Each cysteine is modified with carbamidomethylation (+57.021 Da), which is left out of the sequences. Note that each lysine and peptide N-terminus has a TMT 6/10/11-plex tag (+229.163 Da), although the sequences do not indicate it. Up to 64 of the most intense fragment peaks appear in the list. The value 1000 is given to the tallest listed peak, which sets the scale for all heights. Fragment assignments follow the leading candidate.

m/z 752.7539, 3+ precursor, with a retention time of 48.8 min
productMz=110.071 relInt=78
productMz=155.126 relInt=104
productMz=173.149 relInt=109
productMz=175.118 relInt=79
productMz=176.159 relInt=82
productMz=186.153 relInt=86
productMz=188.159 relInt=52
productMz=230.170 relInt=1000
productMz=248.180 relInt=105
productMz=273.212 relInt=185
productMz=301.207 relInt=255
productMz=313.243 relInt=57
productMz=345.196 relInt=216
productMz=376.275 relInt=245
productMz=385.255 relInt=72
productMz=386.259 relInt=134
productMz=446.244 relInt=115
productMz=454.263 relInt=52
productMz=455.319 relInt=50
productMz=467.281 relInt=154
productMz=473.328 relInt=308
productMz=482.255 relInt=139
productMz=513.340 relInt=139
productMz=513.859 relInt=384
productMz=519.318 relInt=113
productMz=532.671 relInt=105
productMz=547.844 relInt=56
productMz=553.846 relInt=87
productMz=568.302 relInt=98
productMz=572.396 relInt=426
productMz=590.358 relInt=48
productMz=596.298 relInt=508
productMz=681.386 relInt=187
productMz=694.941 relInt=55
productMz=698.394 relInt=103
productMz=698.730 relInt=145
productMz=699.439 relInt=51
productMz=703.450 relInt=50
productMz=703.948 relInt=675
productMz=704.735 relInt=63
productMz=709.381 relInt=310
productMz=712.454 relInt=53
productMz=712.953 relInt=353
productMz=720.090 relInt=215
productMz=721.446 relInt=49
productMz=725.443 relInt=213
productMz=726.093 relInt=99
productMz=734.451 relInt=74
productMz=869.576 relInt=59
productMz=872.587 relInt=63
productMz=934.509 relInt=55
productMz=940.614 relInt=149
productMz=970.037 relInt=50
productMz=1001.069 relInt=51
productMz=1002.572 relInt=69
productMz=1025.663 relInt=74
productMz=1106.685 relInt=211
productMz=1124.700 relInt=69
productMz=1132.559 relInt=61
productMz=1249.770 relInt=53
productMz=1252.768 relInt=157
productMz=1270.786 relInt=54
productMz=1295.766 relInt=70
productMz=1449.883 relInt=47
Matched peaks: {"y1": 376.275, "y3": 572.396, "y5++": 513.859, "b1": 345.196, "b2": 482.255, "b3": 596.298, "b4": 709.381, "y9-H3PO4": 1449.883, "y9-H3PO4++": 725.443, "b8-H3PO4": 1132.559, "a2": 454.263, "a3": 568.302, "a4": 681.386, "precursor-H3PO4+++": 720.090, "immonium H": 110.071, "tag ion": 230.170}
Putative peptide: DHNIPQES(ph)PKPVK
Probability: 98%
Alternative assignments: none close
PTMs: phosphorylation on S8; Elemental formula: C89[13C]12H166N22[15N]3O30P; Calculated mass: 2255.2284 Da; Mass error: +5.1 ppm; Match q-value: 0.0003; Precursor neutral mass: 2255.240 Da

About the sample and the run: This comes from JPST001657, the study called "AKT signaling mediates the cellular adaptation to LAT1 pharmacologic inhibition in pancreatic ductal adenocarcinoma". Source species: Homo sapiens. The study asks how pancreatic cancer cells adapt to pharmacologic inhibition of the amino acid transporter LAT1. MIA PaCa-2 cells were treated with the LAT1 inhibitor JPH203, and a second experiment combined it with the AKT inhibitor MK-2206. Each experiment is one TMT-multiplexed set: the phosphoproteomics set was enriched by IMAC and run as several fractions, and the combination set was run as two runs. The proteins had been digested by trypsin. The peptides were measured on Q Exactive.